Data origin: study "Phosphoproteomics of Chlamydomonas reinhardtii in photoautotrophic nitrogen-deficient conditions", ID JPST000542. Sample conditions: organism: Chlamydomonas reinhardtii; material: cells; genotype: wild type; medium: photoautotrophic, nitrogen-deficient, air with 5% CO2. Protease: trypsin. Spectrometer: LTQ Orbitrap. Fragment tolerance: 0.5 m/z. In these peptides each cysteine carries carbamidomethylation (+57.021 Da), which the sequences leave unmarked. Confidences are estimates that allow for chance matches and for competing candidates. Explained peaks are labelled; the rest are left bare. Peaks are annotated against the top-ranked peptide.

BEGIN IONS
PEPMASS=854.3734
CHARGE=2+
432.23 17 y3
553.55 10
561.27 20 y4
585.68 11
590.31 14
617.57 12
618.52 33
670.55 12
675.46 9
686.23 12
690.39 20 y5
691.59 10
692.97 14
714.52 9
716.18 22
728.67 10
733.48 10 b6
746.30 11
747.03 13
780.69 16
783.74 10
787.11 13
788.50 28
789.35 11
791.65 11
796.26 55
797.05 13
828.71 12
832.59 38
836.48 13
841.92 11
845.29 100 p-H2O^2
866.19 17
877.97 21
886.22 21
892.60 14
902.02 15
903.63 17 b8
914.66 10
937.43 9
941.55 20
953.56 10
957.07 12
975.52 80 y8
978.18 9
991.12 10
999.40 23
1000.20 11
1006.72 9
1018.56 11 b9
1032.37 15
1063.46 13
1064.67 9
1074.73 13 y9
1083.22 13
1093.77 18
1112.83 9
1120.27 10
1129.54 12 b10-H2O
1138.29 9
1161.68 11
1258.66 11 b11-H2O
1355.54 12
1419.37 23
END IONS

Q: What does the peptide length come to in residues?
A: Number of residues: 14.

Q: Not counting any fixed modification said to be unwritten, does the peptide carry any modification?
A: Yes, modified as follows: phosphorylation on S4.

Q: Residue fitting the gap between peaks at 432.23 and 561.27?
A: The match is glutamate (E): gap 129.04, residue mass 129.04.

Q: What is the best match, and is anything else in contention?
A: QPIS[Phospho]QVGLDEECPR (confident)